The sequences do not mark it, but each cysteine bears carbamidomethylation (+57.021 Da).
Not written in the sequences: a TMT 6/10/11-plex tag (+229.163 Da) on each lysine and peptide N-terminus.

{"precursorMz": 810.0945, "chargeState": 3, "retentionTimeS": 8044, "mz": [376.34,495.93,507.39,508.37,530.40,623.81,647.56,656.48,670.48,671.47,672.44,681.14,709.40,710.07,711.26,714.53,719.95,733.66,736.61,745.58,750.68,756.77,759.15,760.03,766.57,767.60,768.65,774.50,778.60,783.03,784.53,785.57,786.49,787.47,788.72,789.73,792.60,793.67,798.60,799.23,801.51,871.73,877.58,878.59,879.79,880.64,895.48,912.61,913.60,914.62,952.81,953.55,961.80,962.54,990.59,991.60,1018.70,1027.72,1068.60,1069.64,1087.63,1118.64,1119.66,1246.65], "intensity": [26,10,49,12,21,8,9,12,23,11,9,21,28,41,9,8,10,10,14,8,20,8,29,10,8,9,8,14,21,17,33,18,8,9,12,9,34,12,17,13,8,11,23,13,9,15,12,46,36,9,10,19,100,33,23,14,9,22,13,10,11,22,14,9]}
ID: TQAPSYLQQNGVQNYMK (99%)
Modified residues: only the fixed ones | Molecular formula: C101[13C]8H172N26[15N]2O32S | Cleavages seen: 13 of 16 | Protein: Cullin-5 (Cul5, Q9D5V5) | Species: Mus musculus | Precursor neutral mass: 2427.262 Da
Explained peaks: 961.80 -> b15++, 507.39 -> y2+, 912.61 -> y5+, 784.53 -> y4+, 759.15 -> b12++, 709.40 -> b11++, 376.34 -> y1+, 877.58 -> b6+, 670.48 -> y3+, 990.59 -> b7+, 1118.64 -> b8+, 530.40 -> b3+, 681.14 -> b10++, 785.57 -> y4+ isotope, 1119.66 -> b8+ isotope, 991.60 -> b7+ isotope, 878.59 -> b6+ isotope, 1068.60 -> y7+, 508.37 -> y2+ isotope, 671.47 -> y3+ isotope, 1069.64 -> y7+ isotope, 719.95 -> y10++, 1246.65 -> b9+, 714.53 -> b5+

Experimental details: Sample: Mus musculus. Proteolysis was carried out with trypsin. Acquisition: CID on Orbitrap Fusion Lumos. MS2 resolution: low (0.5 m/z tolerance).